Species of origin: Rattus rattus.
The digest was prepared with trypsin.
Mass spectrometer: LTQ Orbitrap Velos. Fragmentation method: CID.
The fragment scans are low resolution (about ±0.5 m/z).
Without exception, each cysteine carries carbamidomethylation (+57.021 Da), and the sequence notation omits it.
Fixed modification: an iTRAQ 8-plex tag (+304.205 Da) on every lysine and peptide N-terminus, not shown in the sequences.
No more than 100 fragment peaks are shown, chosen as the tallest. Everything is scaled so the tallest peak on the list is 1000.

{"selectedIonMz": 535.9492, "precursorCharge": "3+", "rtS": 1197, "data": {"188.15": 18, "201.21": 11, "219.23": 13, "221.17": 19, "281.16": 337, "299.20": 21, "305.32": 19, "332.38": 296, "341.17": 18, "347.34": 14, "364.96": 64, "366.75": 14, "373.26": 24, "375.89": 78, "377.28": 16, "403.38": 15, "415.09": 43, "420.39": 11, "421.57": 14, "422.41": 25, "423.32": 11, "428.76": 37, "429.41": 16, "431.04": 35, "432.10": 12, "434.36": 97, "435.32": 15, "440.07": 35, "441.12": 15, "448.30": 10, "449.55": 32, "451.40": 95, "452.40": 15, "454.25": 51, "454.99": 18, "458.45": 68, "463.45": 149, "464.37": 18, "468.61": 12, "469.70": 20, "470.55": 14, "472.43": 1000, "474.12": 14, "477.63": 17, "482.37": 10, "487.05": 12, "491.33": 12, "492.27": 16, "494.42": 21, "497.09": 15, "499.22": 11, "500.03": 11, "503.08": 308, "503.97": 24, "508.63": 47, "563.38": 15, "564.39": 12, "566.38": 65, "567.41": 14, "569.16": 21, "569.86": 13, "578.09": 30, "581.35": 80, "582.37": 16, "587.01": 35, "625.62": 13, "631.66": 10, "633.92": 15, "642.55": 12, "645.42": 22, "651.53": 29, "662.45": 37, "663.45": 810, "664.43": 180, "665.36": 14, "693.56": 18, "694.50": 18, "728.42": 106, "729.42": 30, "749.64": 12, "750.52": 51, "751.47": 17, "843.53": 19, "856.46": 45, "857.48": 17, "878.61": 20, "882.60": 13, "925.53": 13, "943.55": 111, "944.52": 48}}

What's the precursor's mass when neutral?
Applying (m/z − 1.00728) × 3 yields 1604.826 Da.

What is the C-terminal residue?
Lysine, K.

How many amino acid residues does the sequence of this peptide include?
Peptide length = 8 residues.

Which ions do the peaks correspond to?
{"451.40": "y1", "566.38": "y2", "663.45": "y3", "332.38": "y3^2", "750.52": "y4", "375.89": "y4^2", "878.61": "y5", "587.01": "y7^2", "434.36": "b1", "581.35": "b2", "728.42": "b3", "856.46": "b4", "428.76": "b4^2", "943.55": "b5", "472.43": "b5^2", "645.42": "y3-H2O", "463.45": "b5-H2O^2", "435.32": "b1 isotope", "452.40": "y1 isotope", "567.41": "y2 isotope", "582.37": "b2 isotope", "664.43": "y3 isotope", "729.42": "b3 isotope", "751.47": "y4 isotope", "857.48": "b4 isotope", "944.52": "b5 isotope"}

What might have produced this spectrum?
1. EFM[Oxidation]QSPDK 0.99

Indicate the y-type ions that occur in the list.
y1, y2, y3, y4, y5 and y7.

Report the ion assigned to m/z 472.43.
It is b5^2 at m/z 472.43: the first 5 residues (EFMQS), charge 2+.

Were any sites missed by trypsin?
It has none.